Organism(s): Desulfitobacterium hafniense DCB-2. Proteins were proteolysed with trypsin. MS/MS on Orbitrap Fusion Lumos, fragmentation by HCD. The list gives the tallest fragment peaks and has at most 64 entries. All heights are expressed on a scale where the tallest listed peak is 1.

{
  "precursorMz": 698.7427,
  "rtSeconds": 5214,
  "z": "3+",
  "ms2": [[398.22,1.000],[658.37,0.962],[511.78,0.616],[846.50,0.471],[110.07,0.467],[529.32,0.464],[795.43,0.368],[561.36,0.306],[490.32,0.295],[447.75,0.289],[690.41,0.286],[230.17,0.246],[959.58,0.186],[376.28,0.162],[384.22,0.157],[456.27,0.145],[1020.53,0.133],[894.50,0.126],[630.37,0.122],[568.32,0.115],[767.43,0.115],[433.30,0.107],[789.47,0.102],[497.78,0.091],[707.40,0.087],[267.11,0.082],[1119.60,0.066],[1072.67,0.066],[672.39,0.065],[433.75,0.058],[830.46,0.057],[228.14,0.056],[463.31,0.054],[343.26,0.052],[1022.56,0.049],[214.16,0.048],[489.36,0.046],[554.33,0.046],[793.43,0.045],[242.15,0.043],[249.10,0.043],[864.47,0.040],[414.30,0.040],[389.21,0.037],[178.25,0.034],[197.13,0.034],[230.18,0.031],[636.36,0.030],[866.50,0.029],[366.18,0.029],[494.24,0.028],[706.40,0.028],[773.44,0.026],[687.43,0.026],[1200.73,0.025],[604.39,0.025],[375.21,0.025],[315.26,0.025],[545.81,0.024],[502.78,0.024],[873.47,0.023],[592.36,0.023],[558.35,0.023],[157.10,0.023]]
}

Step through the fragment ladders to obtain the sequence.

For the precursor at m/z 698.7427 in charge state 3+, the neutral mass is 2093.206 Da.

The y series goes from the C-terminus, and its starting value is water plus a proton (19.018):
y1 376.28: +357.26 = K(+229.16)
y2 433.30: +57.02 = G
y3 490.32: +57.02 = G
y4 561.36: +71.04 = A
y5 690.41: +129.05 = E
y6 789.47: +99.06 = V
y7 846.50: +57.03 = G
y8 959.58: +113.08 = L/I
y9 1072.67: +113.09 = L/I
y10 1200.73: +128.06 = Q
Difference between MH+ and the last y ion: 893.48 = an unresolved gap

Beginning at a proton (1.007), read the b ions from the N-terminus:
b1 343.26: +342.25 = L/I with the terminal +229.16
b2 414.30: +71.04 = A
b3 529.32: +115.02 = D
b4 658.37: +129.05 = E
b5 795.43: +137.06 = H
b6 894.50: +99.07 = V
b7 1022.56: +128.06 = Q

Matched peptide: [TMT6plex]-LADEHVQLIGVEAGGK[TMT6plex]. Calculated mass: 2093.189 Da. The steps do not tell L from I, so the letters chosen there are not shown by the ladders.

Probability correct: 99%
Interpreted peaks: 376.28 y1; 433.30 y2; 490.32 y3; 561.36 y4; 690.41 y5; 789.47 y6; 846.50 y7; 959.58 y8; 1072.67 y9; 1200.73 y10; 343.26 b1; 414.30 b2; 529.32 b3; 658.37 b4; 795.43 b5; 398.22 b5++; 894.50 b6; 447.75 b6++; 1022.56 b7; 511.78 b7++; 568.32 b8++; 767.43 b12++; 672.39 y5-H2O; 592.36 y10-NH3++; 389.21 b5-H2O++; 502.78 b7-H2O++; 315.26 a1; 630.37 a4; 866.50 a6; 157.10 int GV; 214.16 int QL-CO; 228.14 int VQ; 242.15 int QL; 249.10 int EH-H2O; 267.11 int EH; 366.18 int EHV; 494.24 int EHVQ; 110.07 imm(H); 230.17 whole tag